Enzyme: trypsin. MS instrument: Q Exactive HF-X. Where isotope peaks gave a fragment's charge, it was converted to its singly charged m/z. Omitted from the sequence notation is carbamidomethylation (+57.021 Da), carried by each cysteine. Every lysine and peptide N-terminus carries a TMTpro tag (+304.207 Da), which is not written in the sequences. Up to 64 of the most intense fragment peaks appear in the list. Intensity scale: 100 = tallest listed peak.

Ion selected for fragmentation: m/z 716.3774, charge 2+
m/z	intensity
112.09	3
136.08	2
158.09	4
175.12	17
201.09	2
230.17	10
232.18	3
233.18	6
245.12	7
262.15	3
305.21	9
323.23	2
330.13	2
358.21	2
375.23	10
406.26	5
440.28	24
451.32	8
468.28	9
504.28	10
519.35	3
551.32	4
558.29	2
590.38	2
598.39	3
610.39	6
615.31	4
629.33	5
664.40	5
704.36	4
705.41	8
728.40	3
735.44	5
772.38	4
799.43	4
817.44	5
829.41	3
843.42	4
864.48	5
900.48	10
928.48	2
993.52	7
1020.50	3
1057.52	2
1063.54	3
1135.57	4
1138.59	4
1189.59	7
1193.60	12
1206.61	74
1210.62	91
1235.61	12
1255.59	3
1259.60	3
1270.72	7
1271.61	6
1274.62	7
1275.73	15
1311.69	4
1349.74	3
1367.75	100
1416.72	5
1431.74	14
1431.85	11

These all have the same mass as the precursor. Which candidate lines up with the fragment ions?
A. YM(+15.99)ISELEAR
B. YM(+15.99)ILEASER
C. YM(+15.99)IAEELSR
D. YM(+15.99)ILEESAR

C, sequence YM(+15.99)IAEELSR. b and y ion matches: 7 for A, 6 for B, 12 for C and 6 for D.

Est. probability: 99%
Annotation:
- R-NH3 immonium, 112.09
- Y immonium, 136.08
- y1-NH3+, 158.09
- y1+, 175.12
- y2-NH3+, 245.12
- y2+, 262.15
- whole tag, 305.21
- y3-NH3+, 358.21
- y3+, 375.23
- a1+, 440.28
- b1+, 468.28
- y4+, 504.28
- b2-CH4SO+, 551.32
- b2+, 615.31
- b3-CH4SO+, 664.40
- y6+, 704.36
- b3+, 728.40
- b4-CH4SO+, 735.44
- b4+, 799.43
- y7+, 817.44
- b5-CH4SO+, 864.48
- a5+, 900.48
- b5+, 928.48
- b6-CH4SO+, 993.52
- b6+, 1057.52
- prec+, 1431.74